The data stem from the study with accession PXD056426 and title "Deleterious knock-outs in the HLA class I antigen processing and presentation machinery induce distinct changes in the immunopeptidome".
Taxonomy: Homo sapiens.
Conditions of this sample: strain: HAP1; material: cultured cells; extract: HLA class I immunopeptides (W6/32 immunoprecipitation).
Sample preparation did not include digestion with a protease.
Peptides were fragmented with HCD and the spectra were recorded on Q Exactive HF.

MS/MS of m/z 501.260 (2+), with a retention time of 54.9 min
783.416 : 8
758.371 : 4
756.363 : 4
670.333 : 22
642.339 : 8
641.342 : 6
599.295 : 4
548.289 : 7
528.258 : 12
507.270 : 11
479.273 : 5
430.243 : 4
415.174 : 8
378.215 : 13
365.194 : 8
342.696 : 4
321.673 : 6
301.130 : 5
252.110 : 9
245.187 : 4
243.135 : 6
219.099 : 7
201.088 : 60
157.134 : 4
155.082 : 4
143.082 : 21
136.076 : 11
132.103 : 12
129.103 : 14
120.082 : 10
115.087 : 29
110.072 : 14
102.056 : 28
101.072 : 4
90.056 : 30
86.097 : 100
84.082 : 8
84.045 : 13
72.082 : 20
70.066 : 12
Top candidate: AAINHYIEA
Probability correct: 0.99
Other possibilities: -
PTMs: none | Intensity explained: 75% | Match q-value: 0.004 | Protein match: Intraflagellar transport protein 172 homolog (IFT172, Q9UG01) | Position in protein: 872-880 | Taxon: Homo sapiens
Peak labels:
- imm(E-H2O), 84.045
- imm(L/I), 86.097
- y1, 90.056
- imm(E), 102.056
- imm(H), 110.072
- a2, 115.087
- imm(Y), 136.076
- b2, 143.082
- y2-H2O, 201.088
- y2, 219.099
- int IE, 243.135
- int NH, 252.110
- int HY, 301.130
- int INH, 365.194
- int NHY, 415.174
- a5, 479.273
- b5, 507.270
- int INHY, 528.258
- a6, 642.339
- b6, 670.333
- b7, 783.416